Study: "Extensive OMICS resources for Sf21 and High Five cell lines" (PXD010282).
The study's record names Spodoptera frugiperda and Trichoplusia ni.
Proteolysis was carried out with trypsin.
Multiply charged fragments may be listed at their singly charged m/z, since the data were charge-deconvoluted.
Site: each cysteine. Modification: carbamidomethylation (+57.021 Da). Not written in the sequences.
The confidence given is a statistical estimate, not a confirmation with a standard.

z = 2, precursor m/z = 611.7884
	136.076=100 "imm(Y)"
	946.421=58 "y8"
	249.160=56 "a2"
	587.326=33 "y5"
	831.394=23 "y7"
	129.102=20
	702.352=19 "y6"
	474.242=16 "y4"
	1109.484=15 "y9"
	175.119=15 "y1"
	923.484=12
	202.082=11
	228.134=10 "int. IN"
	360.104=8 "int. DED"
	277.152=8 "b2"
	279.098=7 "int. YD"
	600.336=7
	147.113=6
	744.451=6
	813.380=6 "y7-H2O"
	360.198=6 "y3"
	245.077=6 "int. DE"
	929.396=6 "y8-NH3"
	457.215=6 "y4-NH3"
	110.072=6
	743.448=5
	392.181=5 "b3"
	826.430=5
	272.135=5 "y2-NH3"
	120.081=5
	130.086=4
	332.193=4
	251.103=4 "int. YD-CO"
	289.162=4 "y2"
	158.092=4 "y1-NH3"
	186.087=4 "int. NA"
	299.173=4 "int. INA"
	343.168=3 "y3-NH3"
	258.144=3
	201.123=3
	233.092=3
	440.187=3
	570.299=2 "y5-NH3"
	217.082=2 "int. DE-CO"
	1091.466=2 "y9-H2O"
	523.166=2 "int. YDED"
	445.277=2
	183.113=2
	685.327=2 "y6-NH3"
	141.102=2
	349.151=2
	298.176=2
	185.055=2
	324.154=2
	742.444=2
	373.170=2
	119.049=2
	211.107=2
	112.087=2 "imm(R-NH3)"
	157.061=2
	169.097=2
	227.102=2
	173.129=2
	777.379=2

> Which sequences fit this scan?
{"LYDEDINANR": 0.99}

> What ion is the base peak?
mz=136.076; ion=imm(Y); description=the immonium ion of tyrosine

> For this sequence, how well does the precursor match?
From the calculated m/z, 611.7886, an error of -0.3 ppm follows.

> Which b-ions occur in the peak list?
b2 and b3.